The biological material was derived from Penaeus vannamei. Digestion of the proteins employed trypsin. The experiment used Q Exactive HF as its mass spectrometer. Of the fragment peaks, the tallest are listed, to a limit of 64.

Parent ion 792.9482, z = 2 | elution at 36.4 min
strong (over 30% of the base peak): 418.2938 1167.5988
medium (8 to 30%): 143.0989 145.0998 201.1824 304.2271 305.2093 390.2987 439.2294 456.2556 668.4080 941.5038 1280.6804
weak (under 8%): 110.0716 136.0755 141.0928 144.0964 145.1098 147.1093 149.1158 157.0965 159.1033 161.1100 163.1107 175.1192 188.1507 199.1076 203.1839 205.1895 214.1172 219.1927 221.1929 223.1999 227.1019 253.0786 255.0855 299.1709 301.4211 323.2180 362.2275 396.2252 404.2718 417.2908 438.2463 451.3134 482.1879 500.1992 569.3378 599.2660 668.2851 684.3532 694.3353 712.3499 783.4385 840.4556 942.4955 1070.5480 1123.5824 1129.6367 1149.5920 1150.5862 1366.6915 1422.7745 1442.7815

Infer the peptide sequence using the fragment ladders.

Precursor (2+) at m/z 792.9482: neutral mass 1583.882 Da.

Reading from the C-terminal end, the y series starts at water plus a proton (19.018):
y1 175.1192: +156.1014 = R
y(n) 456.2556: +281.1364 = a gap, left open
y(n) 569.3378: +113.0822 = L/I
y(n) 668.4080: +99.0702 = V
y(n) 783.4385: +115.0305 = D
y(n) 840.4556: +57.0171 = G
y(n) 941.5038: +101.0482 = T
y(n) 1070.5480: +129.0442 = E
y(n) 1167.5988: +97.0508 = P
The whole peptide (MH+) lies 417.29 above the last y ion, matching L/I with the terminal +304.21

The b ladder begins at 1.007 (a proton) and is read from the N-terminus:
b1 418.2938: +417.2865 = L/I with the terminal +304.21
b(n) 1129.6367: +711.3429 = a gap, left open

Result: (+304.21)-LPETGDVL(281.1364 Da)R, incomplete where a mass is shown. Any L could be I.

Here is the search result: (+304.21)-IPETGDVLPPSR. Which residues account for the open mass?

PPS weighs 281.138, for the gap of 281.1364.
The whole peptide comes to 1583.883 Da, against 1583.882 measured.

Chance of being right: 0.99
Peak assignments: [(175.1192, "y(1)"), (456.2556, "y(4)"), (569.3378, "y(5)"), (668.4080, "y(6)"), (783.4385, "y(7)"), (840.4556, "y(8)"), (941.5038, "y(9)"), (1070.5480, "y(10)"), (1167.5988, "y(11)"), (418.2938, "b(1)"), (1129.6367, "b(8)"), (438.2463, "y(4)-H2O"), (439.2294, "y(4)-NH3"), (1149.5920, "y(11)-H2O"), (1150.5862, "y(11)-NH3"), (390.2987, "a(1)"), (199.1076, "PE-CO internal"), (227.1019, "PE internal"), (500.1992, "PETGD internal"), (599.2660, "PETGDV internal")]